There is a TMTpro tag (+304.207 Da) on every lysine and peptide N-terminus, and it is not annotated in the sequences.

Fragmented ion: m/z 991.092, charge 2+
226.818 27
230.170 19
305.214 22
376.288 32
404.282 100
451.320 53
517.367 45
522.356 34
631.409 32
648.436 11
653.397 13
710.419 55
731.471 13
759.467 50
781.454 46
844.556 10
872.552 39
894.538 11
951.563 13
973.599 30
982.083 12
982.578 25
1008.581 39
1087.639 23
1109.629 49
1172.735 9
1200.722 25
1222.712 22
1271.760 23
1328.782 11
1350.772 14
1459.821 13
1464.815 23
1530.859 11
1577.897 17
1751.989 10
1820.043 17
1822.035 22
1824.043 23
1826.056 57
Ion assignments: 451.320: y1 +K, 522.356: y2 +A, 653.397: y3 +M, 710.419: y4 +G, 781.454: y5 +A, 894.538: y6 +L, 951.563: y7 +G, 1008.581: y8 +G, 1109.629: y9 +T, 1222.712: y10 +L, 1350.772: y11 +Q, 1464.815: y12 +N, 1577.897: y13 +I, 404.282: b1 +V, 517.367: b2 +I, 631.409: b3 +N, 759.467: b4 +Q, 872.552: b5 +L, 973.599: b6 +T, 1087.639: b8 +GG, 1200.722: b9 +L, 1271.760: b10 +A, 1328.782: b11 +G, 1459.821: b12 +M, 1530.859: b13 +A, 376.288: a1, 731.471: a4, 844.556: a5, 1172.735: a9, 982.083: precursor-H2O(2+), 982.578: precursor-NH3(2+), 305.214: intact tag
Sequence: VINQLTGGLAGMAK (confident)
Bond coverage: 13 of 13
Order not shown by the fragments: none

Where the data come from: The sample was digested using trypsin. The mass spectrometer was Orbitrap Fusion Lumos.